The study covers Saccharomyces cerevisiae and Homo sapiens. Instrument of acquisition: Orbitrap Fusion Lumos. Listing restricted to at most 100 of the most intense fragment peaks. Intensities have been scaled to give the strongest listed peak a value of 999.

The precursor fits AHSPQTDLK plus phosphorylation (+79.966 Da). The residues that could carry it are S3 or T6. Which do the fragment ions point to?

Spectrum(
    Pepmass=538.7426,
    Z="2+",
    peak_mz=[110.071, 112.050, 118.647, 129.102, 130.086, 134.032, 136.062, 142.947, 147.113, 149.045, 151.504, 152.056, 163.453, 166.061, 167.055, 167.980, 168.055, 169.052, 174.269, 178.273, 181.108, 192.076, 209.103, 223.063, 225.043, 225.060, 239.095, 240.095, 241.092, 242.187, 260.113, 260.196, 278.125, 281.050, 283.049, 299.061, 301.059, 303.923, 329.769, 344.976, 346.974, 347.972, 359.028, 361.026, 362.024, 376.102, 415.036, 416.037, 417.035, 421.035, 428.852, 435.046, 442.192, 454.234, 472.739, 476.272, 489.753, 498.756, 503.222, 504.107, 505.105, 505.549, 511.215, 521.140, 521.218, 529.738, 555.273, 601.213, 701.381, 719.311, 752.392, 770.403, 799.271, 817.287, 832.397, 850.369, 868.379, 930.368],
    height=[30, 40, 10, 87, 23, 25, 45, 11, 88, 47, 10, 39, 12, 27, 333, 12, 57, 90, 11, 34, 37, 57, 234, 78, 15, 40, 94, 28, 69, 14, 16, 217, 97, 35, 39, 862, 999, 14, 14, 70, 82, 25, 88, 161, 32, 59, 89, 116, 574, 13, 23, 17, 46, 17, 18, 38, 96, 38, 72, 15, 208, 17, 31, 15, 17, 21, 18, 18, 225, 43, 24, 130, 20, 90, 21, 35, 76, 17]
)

Supporting ion data: b_3 at 376.102, y_4 at 476.272 and y_6 at 701.381. Fit: S3, not T6. The peptide is AHS(ph)PQTDLK; the site is S3.

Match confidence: high
What each peak is:
- 110.071: H immonium
- 129.102: y_1-H2O
- 130.086: y_1-NH3
- 147.113: y_1
- 181.108: a_2
- 209.103: b_2
- 242.187: y_2-H2O
- 260.196: y_2
- 278.125: b_3-H3PO4
- 376.102: b_3
- 442.192: int. PQTD
- 454.234: y_8-H3PO4^2+
- 476.272: y_4
- 489.753: prec-H3PO4^2+
- 503.222: y_8^2+
- 529.738: prec-H2O^2+
- 555.273: int. PQTDL
- 601.213: b_5
- 701.381: y_6
- 719.311: b_7-H3PO4
- 770.403: y_7-H3PO4
- 799.271: b_7-H2O
- 817.287: b_7
- 832.397: b_8-H3PO4
- 850.369: y_7-H2O
- 868.379: y_7
- 930.368: b_8